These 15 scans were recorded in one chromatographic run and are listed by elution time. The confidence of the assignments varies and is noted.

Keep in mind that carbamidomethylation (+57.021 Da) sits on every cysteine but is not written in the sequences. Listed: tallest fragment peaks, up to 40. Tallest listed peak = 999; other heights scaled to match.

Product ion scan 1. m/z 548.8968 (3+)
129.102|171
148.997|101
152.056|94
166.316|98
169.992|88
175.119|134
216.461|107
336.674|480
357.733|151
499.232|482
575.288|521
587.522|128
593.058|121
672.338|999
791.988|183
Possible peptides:
1. DHS[+79.9663]PPSQGSPGNSAAR (prob. 50%)
2. DHSPPS[+79.9663]QGSPGNSAAR (prob. 5%)
3. DHSPPSQGS[+79.9663]PGNSAAR (prob. 5%)
Precursor neutral mass: 1643.669 Da
Identified fragments (best match):
175.12 → y1
575.29 → y6
672.34 → y7
336.67 → y7²⁺

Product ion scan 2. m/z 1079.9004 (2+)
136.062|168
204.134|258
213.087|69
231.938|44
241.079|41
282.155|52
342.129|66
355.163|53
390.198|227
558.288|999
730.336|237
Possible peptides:
1. ETEEQDSDS[+79.9663]AEQGDPAGEGK (prob. 20%)
2. ETEEQDS[+79.9663]DSAEQGDPAGEGK (prob. 20%)
3. ET[+79.9663]EEQDSDSAEQGDPAGEGK (prob. 15%)
Precursor neutral mass: 2157.786 Da
Identified fragments (best match):
204.13 → y2
390.20 → y4
558.29 → y6
730.34 → y8
213.09 → b2-H2O
342.13 → b3-H2O
355.16 → internal-PAGE

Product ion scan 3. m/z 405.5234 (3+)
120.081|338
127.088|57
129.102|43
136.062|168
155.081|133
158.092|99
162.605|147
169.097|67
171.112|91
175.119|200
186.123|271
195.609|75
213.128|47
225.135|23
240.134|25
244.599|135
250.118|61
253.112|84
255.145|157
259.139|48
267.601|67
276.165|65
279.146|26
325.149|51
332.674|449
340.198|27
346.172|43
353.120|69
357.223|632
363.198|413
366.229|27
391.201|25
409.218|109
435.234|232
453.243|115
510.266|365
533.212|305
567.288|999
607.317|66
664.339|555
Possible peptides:
1. KGS[+79.9663]PTPGFSTR (prob. 98%)
Bond coverage: 8 of 10; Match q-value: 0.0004; Precursor neutral mass: 1213.548 Da
Identified fragments:
175.12 → y1
276.17 → y2
363.20 → y3
510.27 → y4
567.29 → y5
664.34 → y6
332.67 → y6²⁺
186.12 → b2
353.12 → b3
158.09 → y1-NH3
259.14 → y2-NH3
346.17 → y3-NH3
169.10 → b2-NH3
255.15 → b3-H3PO4
453.24 → b5-H3PO4
533.21 → b5-H2O
267.60 → b5-NH3²⁺
607.32 → b7-H3PO4
127.09 → internal-PG-CO
155.08 → internal-PG
120.08 → immonium F

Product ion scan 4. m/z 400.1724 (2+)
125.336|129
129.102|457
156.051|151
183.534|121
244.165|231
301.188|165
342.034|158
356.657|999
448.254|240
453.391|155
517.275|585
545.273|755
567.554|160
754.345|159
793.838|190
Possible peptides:
1. SPS[+79.9663]FGPK (prob. 98%)
Bond coverage: 4 of 6; Precursor neutral mass: 798.330 Da
Identified fragments:
244.17 → y2
301.19 → y3
448.25 → y4
356.66 → y6²⁺
129.10 → y1-H2O
517.28 → y5-H3PO4

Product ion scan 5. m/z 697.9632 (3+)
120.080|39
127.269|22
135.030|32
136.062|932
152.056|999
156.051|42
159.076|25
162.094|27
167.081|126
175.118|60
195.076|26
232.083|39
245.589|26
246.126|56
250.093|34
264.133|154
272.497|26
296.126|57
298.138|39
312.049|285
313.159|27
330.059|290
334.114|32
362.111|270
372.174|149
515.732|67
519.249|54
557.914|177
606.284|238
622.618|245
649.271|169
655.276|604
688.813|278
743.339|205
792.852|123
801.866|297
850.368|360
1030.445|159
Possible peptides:
1. GAPPS[+79.9663]PEAGFATADHSSQER (prob. 90%)
Bond coverage: 8 of 19; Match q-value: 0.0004; Precursor neutral mass: 2090.868 Da
Identified fragments:
175.12 → y1
519.25 → y4
606.28 → y5
743.34 → y6
372.17 → y6²⁺
1030.45 → y9
515.73 → y9²⁺
688.81 → y13²⁺
801.87 → y15²⁺
655.28 → y18³⁺
792.85 → y15-H2O²⁺
298.14 → internal-PEA
362.11 → internal-PPS[+79.9663]
120.08 → immonium F

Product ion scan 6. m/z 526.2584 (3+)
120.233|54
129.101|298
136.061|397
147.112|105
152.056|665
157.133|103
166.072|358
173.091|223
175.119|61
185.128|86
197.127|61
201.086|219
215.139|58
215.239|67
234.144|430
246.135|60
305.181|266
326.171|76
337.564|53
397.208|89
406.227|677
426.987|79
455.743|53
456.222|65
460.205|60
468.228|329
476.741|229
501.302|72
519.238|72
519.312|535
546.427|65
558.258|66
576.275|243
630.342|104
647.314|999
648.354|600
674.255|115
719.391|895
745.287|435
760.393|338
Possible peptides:
1. KTGS[+79.9663]YGALAEITASK (prob. 55%)
2. KT[+79.9663]GSYGALAEITASK (prob. 40%)
Precursor neutral mass: 1575.753 Da
Identified fragments (best match):
147.11 → y1
234.14 → y2
305.18 → y3
406.23 → y4
519.31 → y5
648.35 → y6
719.39 → y7
674.26 → b6
745.29 → b7
129.10 → y1-H2O
501.30 → y5-H2O
630.34 → y6-H2O
576.28 → b6-H3PO4
647.31 → b7-H3PO4
760.39 → b8-H3PO4
157.13 → internal-AL-CO
173.09 → internal-TA
185.13 → internal-AL
197.13 → internal-IT-H2O
201.09 → internal-AE
215.14 → internal-IT

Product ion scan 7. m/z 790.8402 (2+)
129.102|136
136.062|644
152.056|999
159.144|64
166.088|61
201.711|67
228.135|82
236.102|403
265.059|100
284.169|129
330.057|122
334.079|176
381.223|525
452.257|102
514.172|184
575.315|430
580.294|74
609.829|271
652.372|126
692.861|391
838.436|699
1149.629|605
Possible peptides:
1. S[+79.9663]PS[+79.9663]PTLGESLAPHK (prob. 99%)
Bond coverage: 7 of 13; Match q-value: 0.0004; Precursor neutral mass: 1579.666 Da
Identified fragments:
284.17 → y2
381.22 → y3
452.26 → y4
652.37 → y6
838.44 → y8
1149.63 → y11
575.32 → y11²⁺
265.06 → b2
129.10 → y1-H2O
609.83 → y12-H3PO4²⁺
334.08 → b3-H3PO4

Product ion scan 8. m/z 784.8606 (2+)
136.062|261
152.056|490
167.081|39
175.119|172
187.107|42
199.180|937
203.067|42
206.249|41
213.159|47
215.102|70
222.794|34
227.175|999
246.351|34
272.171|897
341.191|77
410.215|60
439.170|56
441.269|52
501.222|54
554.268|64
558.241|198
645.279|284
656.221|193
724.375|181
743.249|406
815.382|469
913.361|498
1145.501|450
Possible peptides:
1. LLVDSQGLSGCS[+79.9663]PR (prob. 99%)
Bond coverage: 8 of 13; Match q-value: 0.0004; Precursor neutral mass: 1567.707 Da
Identified fragments:
175.12 → y1
272.17 → y2
439.17 → y3
656.22 → y5
743.25 → y6
913.36 → y8
227.18 → b2
441.27 → b4
341.19 → y3-H3PO4
501.22 → y4-H3PO4
558.24 → y5-H3PO4
645.28 → y6-H3PO4
815.38 → y8-H3PO4
1145.50 → y11-H3PO4
199.18 → a2
187.11 → internal-VD-CO
203.07 → internal-DS
213.16 → internal-LV
215.10 → internal-VD

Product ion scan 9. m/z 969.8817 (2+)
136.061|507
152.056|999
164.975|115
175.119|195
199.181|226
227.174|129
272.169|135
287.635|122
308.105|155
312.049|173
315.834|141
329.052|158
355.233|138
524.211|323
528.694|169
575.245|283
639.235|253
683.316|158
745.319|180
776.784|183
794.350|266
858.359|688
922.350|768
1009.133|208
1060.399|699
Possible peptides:
1. LLQTCFSS[+79.9663]PADDSM[+15.9949]DR (prob. 70%)
2. LLQTCFS[+79.9663]SPADDSM[+15.9949]DR (prob. 20%)
Precursor neutral mass: 1937.749 Da
Identified fragments (best match):
175.12 → y1
524.21 → y4
639.24 → y5
922.35 → y8
227.17 → b2
355.23 → b3
858.36 → y8-CH4SO
199.18 → a2

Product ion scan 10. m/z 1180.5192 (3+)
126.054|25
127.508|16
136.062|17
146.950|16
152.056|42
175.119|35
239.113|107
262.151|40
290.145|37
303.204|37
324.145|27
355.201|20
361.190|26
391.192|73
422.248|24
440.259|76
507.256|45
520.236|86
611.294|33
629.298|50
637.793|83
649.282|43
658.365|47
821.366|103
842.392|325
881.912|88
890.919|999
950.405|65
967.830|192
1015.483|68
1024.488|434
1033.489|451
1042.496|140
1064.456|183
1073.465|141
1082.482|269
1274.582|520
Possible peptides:
1. APVSS[+79.9663]TESVIQSNT[+79.9663]PTPPPSQPLNETAEEESR (prob. 20%)
2. APVSSTES[+79.9663]VIQSNT[+79.9663]PTPPPSQPLNETAEEESR (prob. 10%)
3. APVSST[+79.9663]ESVIQSNT[+79.9663]PTPPPSQPLNETAEEESR (prob. 10%)
4. APVSS[+79.9663]TESVIQSNTPT[+79.9663]PPPSQPLNETAEEESR (prob. 10%)
Precursor neutral mass: 3538.536 Da
Identified fragments (best match):
175.12 → y1
262.15 → y2
391.19 → y3
520.24 → y4
649.28 → y5
821.37 → y7
950.41 → y8
1064.46 → y9
1274.58 → y11
637.79 → y11²⁺
842.39 → y15²⁺
890.92 → y16²⁺
355.20 → b4
881.91 → y16-H2O²⁺
507.26 → internal-PPPSQ

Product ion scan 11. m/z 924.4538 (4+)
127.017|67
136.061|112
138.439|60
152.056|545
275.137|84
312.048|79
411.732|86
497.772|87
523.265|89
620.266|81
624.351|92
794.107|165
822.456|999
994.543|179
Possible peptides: none found
Precursor neutral mass: 3693.786 Da

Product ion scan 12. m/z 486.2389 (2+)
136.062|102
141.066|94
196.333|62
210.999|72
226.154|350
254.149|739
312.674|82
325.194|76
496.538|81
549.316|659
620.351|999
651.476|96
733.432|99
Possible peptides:
1. S[+79.9663]ALAFLNR (prob. 90%)
Bond coverage: 3 of 7; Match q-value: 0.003; Precursor neutral mass: 970.463 Da
Identified fragments:
549.32 → y4
620.35 → y5
733.43 → y6
141.07 → b2-H3PO4
254.15 → b3-H3PO4

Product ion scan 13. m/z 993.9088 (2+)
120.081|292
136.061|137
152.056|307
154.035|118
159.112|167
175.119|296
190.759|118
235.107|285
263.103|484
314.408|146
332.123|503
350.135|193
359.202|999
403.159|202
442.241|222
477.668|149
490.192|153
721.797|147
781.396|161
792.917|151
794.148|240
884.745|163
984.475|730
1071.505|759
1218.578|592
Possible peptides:
1. DFSASYFSGEQEVT[+79.9663]PSR (prob. 98%)
Bond coverage: 4 of 16; Precursor neutral mass: 1985.803 Da
Identified fragments:
175.12 → y1
359.20 → y3
263.10 → b2
350.14 → b3
442.24 → y4-H3PO4
984.48 → y9-H3PO4
1071.51 → y10-H3PO4
1218.58 → y11-H3PO4
332.12 → b3-H2O
403.16 → b4-H2O
490.19 → b5-H2O
235.11 → a2
120.08 → immonium F

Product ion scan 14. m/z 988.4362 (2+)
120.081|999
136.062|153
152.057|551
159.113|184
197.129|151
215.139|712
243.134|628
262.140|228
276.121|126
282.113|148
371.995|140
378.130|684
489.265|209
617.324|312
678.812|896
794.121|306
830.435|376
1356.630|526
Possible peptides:
1. ELFDDPSY[+79.9663]VNVQNLDK (prob. 70%)
2. ELFDDPS[+79.9663]YVNVQNLDK (prob. 20%)
Precursor neutral mass: 1974.858 Da
Identified fragments (best match):
262.14 → y2
489.27 → y4
617.32 → y5
830.44 → y7
1356.63 → y11
678.81 → y11²⁺
243.13 → b2
215.14 → a2
378.13 → internal-FDD
120.08 → immonium F

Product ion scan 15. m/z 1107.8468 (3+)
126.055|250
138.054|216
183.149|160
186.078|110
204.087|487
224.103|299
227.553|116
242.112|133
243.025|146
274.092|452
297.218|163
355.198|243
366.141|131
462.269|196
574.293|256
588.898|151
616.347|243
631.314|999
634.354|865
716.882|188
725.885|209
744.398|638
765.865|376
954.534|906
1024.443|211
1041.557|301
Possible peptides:
1. ATS[+79.9663]LPSIPNPFPELCSPPS[+79.9663]QSPILGGPSSAR (prob. 20%)
2. ATSLPSIPNPFPELCS[+79.9663]PPS[+79.9663]QSPILGGPSSAR (prob. 15%)
3. ATSLPS[+79.9663]IPNPFPELCSPPS[+79.9663]QSPILGGPSSAR (prob. 10%)
4. AT[+79.9663]SLPSIPNPFPELCSPPS[+79.9663]QSPILGGPSSAR (prob. 10%)
Precursor neutral mass: 3320.519 Da
Identified fragments (best match):
574.29 → y6
631.31 → y7
744.40 → y8
954.53 → y10
1041.56 → y11
765.87 → y15²⁺
716.88 → y15-H3PO4²⁺
242.11 → b3-H3PO4
355.20 → b4-H3PO4

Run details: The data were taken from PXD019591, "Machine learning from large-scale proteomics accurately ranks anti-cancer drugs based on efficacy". The sample was obtained from Homo sapiens. Sample details: material: cancer cell line. Proteins were cut into peptides with trypsin. Acquired on Q Exactive Plus.